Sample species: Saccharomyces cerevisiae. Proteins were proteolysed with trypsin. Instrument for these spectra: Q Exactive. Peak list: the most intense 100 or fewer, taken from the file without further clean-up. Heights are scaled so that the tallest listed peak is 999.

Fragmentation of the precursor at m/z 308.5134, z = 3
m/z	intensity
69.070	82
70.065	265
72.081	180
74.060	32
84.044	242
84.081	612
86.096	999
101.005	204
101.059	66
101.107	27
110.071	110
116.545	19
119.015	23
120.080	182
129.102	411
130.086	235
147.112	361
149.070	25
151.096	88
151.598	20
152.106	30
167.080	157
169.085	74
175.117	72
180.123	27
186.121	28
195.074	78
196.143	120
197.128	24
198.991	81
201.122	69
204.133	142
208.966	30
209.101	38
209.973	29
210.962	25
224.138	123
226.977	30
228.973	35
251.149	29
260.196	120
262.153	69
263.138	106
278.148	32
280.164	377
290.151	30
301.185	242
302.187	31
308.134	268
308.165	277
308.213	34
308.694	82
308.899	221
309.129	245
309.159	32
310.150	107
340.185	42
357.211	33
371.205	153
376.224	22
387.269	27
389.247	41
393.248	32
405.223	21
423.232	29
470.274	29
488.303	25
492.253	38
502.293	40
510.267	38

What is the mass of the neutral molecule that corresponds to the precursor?
Subtract 1.00728 from the m/z and multiply the result by 3: 922.518 Da.

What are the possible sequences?
TAHLSIPGK, probability 90%

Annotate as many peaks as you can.
immonium P at 70.07; y1²⁺ at 74.06; immonium K-NH3 at 84.08; immonium L/I at 86.10; immonium K at 101.11; immonium H at 110.07; y1-H2O at 129.10; y1-NH3 at 130.09; y1 at 147.11; y3²⁺ at 151.10; y3²⁺ M+1 at 151.60; y2-H2O at 186.12; y2 at 204.13; y3 at 301.19; y3 M+1 at 302.19; b3 at 310.15; y7²⁺ at 376.22; b4-H2O at 405.22; b4 at 423.23; b5-H2O at 492.25; b5 at 510.27

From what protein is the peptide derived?
Pre-mRNA-splicing factor SNU114 (SNU114, P36048), residues 453 to 461.

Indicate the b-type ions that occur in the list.
b3, b4 and b5.

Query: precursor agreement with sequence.
Compared with the calculated m/z (308.5151), the error amounts to -5.7 ppm.

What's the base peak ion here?
m/z 86.096 is identified as immonium L/I, representing the immonium ion of leucine or isoleucine.